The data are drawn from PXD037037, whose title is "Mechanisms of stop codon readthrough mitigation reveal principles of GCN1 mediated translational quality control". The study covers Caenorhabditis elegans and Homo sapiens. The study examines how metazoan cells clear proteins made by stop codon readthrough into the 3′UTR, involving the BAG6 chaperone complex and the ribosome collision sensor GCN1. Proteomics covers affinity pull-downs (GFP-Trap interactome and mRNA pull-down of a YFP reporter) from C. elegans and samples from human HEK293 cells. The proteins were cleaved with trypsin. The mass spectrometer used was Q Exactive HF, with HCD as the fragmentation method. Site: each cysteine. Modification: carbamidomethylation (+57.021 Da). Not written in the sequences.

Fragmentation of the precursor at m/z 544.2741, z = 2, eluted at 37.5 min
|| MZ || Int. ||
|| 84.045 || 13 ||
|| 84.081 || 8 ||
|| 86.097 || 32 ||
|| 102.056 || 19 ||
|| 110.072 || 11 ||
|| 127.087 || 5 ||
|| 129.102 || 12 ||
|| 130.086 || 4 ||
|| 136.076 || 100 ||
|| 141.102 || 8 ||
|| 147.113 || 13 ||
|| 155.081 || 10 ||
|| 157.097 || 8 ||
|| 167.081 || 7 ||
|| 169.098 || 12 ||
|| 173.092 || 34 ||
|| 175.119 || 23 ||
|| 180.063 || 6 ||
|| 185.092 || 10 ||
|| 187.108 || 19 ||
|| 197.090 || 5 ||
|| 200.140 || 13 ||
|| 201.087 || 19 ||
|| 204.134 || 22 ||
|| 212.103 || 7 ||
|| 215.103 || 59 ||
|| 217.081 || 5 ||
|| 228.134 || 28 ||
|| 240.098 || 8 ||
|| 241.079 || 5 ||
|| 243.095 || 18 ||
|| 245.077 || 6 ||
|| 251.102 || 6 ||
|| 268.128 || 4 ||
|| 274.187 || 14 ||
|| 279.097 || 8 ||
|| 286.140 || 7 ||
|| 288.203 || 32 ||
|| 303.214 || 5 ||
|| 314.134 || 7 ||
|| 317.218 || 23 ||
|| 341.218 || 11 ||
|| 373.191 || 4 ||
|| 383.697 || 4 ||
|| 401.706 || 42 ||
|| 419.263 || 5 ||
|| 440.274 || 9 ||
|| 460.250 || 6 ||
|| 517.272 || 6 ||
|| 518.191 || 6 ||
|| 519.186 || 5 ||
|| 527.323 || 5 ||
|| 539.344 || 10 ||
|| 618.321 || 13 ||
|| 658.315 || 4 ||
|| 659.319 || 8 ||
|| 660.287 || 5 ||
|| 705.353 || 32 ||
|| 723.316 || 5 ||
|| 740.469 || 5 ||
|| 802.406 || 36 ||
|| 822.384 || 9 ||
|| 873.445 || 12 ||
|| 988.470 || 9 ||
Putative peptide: VDAPSTNEVR
Reliability: firm
Close rivals: n/a
Formula: C44H74N14O18; Calculated monoisotopic mass: 1086.5306 Da; Bond coverage: 8 of 9; Source protein: Fibronectin type-III domain-containing protein (let-805, Q9UB28); Location: 1822-1831; Species: Caenorhabditis elegans; Observed mass: 1086.534 Da; Order not shown by the fragments: N7-E8
Ion assignments:
* 175.119 = y1 +R
* 274.187 = y2 +V
* 517.272 = y4 +NE
* 618.321 = y5 +T
* 705.353 = y6 +S
* 802.406 = y7 +P
* 401.706 = y7 2+
* 873.445 = y8 +A
* 988.470 = y9 +D
* 215.103 = b2 +VD
* 286.140 = b3 +A
* 197.090 = b2-H2O
* 268.128 = b3-H2O
* 187.108 = a2
* 84.045 = E-H2O immonium
* 102.056 = E immonium